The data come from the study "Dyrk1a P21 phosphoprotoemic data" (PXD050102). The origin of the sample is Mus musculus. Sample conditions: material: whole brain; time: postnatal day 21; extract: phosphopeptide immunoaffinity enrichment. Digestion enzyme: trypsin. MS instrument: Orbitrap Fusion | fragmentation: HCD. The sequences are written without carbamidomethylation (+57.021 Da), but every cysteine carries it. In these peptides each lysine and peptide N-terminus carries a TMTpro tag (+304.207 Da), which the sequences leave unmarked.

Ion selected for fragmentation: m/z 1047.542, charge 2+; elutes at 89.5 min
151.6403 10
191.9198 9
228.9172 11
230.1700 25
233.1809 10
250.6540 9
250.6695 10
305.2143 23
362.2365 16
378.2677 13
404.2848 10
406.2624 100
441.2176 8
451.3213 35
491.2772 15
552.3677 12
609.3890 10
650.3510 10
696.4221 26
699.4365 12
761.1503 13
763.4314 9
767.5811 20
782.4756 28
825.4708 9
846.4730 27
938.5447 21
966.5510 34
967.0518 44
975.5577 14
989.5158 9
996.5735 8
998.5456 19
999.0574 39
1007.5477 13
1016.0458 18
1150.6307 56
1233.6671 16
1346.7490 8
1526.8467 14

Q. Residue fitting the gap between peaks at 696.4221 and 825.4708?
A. The interval measures 129.0487 and matches glutamate (E), residue mass 129.0426.

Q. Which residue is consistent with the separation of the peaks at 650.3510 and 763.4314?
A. For a gap of 113.0804, the match is leucine or isoleucine (L/I), with residue mass 113.0841.

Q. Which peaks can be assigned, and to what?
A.
| m/z | ion |
|---|---|
| 451.32 | y1 |
| 552.37 | y2 |
| 609.39 | y3 |
| 696.42 | y4 |
| 825.47 | y5 |
| 938.54 | y6 |
| 1150.63 | y8 |
| 406.26 | b1 |
| 650.35 | b3 |
| 763.43 | b4 |
| 1233.67 | y9-H3PO4 |
| 1346.75 | y10-H3PO4 |
| 699.44 | b4-CH4SO |
| 846.47 | b5-H3PO4 |
| 378.27 | a1 |
| 998.55 | p-H3PO4²⁺ |
| 305.21 | intact tag |

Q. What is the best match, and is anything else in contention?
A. TPM(ox)IT(ph)PDLESGTK (confidence 99%)

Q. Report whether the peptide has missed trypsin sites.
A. No missed sites.

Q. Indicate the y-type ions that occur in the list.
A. y1, y2, y3, y4, y5, y6 and y8.

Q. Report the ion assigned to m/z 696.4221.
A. It is y4 at m/z 696.4221: the last 4 residues (SGTK), charge 1+.